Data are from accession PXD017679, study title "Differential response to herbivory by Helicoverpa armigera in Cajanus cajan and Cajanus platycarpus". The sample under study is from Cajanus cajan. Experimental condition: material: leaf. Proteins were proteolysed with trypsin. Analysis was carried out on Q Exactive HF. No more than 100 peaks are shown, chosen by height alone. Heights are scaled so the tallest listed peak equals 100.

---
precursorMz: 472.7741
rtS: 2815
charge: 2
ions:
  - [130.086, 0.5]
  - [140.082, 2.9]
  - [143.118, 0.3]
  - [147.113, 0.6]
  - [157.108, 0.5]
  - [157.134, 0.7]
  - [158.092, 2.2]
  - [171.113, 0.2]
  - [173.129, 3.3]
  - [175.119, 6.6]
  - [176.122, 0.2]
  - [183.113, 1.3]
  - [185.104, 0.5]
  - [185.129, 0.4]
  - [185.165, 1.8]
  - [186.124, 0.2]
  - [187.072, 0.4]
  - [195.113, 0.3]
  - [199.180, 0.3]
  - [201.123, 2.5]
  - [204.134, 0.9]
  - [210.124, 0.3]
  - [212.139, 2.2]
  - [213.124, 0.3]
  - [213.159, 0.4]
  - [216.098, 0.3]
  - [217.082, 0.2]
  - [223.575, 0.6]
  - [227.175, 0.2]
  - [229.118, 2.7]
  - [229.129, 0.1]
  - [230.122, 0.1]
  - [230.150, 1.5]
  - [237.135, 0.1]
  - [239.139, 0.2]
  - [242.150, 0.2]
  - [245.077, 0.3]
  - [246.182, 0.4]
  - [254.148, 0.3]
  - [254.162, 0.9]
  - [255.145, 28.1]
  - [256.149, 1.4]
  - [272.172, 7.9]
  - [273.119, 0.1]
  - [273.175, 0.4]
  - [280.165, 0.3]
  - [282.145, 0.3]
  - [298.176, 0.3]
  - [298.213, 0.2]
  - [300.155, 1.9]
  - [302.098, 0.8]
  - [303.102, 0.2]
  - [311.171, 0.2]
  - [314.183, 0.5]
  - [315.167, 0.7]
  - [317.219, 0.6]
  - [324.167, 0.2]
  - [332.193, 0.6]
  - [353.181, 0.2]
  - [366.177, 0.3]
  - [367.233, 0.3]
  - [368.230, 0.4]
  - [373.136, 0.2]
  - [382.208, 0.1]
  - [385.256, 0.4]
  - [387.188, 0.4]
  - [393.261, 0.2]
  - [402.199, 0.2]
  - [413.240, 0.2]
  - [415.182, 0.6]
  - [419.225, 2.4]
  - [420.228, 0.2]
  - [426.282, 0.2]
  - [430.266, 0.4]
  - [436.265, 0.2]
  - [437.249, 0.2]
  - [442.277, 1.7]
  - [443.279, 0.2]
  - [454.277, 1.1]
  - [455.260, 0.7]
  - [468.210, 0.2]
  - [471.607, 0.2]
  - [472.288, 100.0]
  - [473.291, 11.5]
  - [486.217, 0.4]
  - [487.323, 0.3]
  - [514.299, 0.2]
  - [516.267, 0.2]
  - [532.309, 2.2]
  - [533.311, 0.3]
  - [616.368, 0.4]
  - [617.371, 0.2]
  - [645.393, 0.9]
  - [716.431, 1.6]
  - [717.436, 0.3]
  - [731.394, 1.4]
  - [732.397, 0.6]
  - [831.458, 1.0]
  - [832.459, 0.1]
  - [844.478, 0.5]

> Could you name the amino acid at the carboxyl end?
It is lysine (K).

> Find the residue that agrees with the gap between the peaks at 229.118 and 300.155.
Taking the difference yields 71.037, in agreement with alanine (A), residue mass 71.037.

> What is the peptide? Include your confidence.
LDALLSQGK (99%)

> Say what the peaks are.
130.086 = y1-NH3, 147.113 = y1, 186.124 = y2-H2O, 201.123 = a2, 204.134 = y2, 229.118 = b2, 230.122 = b2 isotope, 282.145 = b3-H2O, 300.155 = b3, 314.183 = y3-H2O, 315.167 = y3-NH3, 332.193 = y3, 402.199 = y4-NH3, 413.240 = b4, 419.225 = y4, 420.228 = y4 isotope, 514.299 = y5-H2O, 532.309 = y5, 533.311 = y5 isotope, 645.393 = y6, 716.431 = y7, 717.436 = y7 isotope, 831.458 = y8, 832.459 = y8 isotope